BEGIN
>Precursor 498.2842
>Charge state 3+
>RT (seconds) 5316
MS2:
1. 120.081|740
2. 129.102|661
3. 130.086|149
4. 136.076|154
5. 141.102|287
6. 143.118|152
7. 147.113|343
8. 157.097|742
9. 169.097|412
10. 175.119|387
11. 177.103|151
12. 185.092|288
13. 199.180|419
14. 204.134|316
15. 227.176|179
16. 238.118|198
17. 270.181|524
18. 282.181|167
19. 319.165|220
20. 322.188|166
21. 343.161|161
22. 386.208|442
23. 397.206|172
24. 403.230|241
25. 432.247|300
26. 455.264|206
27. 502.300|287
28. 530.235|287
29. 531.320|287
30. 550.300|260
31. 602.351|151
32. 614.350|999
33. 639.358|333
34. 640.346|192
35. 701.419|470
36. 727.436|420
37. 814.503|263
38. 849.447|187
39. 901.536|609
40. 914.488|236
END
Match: LAHLDLEGLVLDGK
Certainty: secure, 99%
PTMs: none
Molecular formula: C67H113N17O21
Calculated mass: 1491.8297 Da
Precursor mass error: +0.7 ppm
Share of listed intensity explained: 30%
Bonds covered: 9 of 13
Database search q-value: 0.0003
Neutral mass: 1491.831 Da
Marked peaks: y1 (147.113), y2 (204.134), y3 (319.165), y4 (432.247), y5 (531.320), y7 (701.419), b3 (322.188), b5 (550.300), b8 (849.447), y1-H2O (129.102), y1-NH3 (130.086), int(GLV) (270.181)

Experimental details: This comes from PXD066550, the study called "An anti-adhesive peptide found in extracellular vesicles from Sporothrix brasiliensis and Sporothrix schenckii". The sample analysed here came from Sporothrix sp. The digestion used trypsin. MS instrument: Orbitrap Exploris 480 | fragmentation: HCD.